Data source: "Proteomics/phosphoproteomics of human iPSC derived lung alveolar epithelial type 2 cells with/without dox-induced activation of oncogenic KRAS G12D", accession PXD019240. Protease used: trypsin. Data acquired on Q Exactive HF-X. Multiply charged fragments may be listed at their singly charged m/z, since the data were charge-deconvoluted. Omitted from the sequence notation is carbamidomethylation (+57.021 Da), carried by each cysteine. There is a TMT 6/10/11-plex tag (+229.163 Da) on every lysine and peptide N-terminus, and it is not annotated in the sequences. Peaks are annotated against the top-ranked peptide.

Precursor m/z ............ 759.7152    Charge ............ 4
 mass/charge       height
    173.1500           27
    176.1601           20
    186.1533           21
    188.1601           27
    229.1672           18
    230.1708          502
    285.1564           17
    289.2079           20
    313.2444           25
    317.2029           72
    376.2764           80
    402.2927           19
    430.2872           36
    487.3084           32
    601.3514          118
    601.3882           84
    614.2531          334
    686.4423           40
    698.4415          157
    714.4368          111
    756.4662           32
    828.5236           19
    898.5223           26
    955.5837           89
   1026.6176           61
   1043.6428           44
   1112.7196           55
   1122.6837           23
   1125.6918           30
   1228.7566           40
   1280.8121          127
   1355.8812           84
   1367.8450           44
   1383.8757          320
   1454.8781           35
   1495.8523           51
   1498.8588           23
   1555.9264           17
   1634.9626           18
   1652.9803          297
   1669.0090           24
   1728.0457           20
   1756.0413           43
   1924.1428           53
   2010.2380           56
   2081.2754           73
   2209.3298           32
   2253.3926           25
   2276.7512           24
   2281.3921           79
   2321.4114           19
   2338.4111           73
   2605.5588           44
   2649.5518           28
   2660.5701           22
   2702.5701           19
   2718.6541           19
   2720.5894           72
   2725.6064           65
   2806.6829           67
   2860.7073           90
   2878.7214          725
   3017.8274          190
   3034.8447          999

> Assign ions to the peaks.
230.1708 -> tag ion, 285.1564 -> int LGN, 289.2079 -> a1+, 317.2029 -> b1+, 376.2764 -> y1+, 402.2927 -> a2+, 430.2872 -> b2+, 487.3084 -> b3+, 601.3514 -> b4+, 601.3882 -> y3+, 686.4423 -> a5+, 698.4415 -> y4+, 714.4368 -> b5+, 955.5837 -> b7+, 1026.6176 -> b8+, 1112.7196 -> y6+, 1280.8121 -> y8+, 1355.8812 -> a9+, 1367.8450 -> y9+, 1383.8757 -> b9+, 1454.8781 -> y10+, 1555.9264 -> y11+, 1634.9626 -> y12-H2O+, 1652.9803 -> y12+, 1669.0090 -> b12+, 1728.0457 -> a13+, 1756.0413 -> b13+, 1924.1428 -> b15+, 2010.2380 -> y13+, 2081.2754 -> y14+, 2209.3298 -> y15+, 2253.3926 -> a16+, 2281.3921 -> b16+, 2338.4111 -> b17+, 2660.5701 -> b20+

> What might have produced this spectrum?
SLGNILQAKPTSSPAKGPPQK (firm, 99%)

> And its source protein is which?
Treacle protein (TCOF1, Q13428), residues 571 to 591.

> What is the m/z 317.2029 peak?
The peak at m/z 317.2029 is b1+: the first residue (S), charge 1+.

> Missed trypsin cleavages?
1; cleavage was missed after K16.

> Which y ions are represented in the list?
y1, y3, y4, y6, y8, y9, y10, y11, y12, y13, y14 and y15.